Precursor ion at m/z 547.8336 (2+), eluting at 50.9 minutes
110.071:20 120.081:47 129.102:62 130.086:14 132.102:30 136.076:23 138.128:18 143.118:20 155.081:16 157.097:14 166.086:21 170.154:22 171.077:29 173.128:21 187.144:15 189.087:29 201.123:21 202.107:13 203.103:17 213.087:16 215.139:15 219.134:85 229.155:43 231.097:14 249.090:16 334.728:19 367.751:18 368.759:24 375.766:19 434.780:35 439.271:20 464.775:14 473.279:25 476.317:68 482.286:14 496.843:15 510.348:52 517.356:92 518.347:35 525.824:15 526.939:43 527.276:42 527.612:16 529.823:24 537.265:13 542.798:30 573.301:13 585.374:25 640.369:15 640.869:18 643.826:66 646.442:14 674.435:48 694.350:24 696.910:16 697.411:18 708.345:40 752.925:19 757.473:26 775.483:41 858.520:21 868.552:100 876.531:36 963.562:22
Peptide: KRLYITTSL
Probability correct: 98%
Molecular formula: C50H87N13O14
Theoretical neutral mass: 1093.6495 Da
Mass error: +2.8 ppm
Share of listed intensity explained: 22%
Cleavages seen: 4 of 8
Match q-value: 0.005
Source protein: Methanethiol oxidase (SELENBP1, Q13228)
Taxon: Homo sapiens
Measured neutral mass: 1093.653 Da
Assigned peaks: y(1) 132.102; y(2) 219.134; b(5) 674.435; b(6) 775.483; b(7) 876.531; b(8) 963.562; b(8)++ 482.286; y(2)-H2O 201.123; b(6)-H2O 757.473; b(7)-H2O 858.520; b(8)-H2O++ 473.279; a(5) 646.442; immonium Y 136.076

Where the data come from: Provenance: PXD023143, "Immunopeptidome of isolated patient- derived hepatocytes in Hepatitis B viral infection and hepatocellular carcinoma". This one is from Homo sapiens. Conditions of this sample: extract: HLA-I bound peptides (immunoprecipitation). No protease digestion was performed before the peptides were measured. Mass spectrometer: Orbitrap Fusion Lumos. Fragmentation method: HCD.